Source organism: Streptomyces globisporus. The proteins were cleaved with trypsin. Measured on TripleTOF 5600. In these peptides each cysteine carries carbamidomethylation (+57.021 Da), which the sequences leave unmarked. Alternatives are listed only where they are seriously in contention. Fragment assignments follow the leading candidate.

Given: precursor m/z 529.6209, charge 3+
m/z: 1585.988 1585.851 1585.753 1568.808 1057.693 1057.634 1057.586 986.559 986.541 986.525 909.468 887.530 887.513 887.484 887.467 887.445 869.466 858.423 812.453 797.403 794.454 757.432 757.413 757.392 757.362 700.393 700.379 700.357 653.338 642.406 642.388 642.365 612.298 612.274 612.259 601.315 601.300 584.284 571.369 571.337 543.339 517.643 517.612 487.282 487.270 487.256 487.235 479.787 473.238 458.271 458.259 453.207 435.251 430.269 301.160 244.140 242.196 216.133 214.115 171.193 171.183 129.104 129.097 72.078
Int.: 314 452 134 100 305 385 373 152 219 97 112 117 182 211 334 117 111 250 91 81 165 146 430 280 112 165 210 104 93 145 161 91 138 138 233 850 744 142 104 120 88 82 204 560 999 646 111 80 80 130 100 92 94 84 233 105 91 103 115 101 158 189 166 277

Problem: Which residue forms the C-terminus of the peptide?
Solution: Arginine, symbol R.

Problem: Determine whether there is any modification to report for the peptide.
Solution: No, there is none to report.

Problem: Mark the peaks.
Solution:
487.256 y4
601.300 y5
301.160 y5++
700.379 y6
757.392 y7
473.238 y9++
216.133 b2
458.259 b4
571.337 b5
642.388 b6
887.484 b9
986.559 b10
584.284 y5-NH3
812.453 b8-H2O
869.466 b9-H2O
72.078 imm(V)

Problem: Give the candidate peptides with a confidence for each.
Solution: SKEILASTGVNPNTR (confident)

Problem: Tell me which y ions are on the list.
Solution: y4, y5, y6, y7 and y9.

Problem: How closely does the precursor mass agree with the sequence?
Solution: The calculated value is m/z 529.6214, and the resulting error is -1.0 ppm.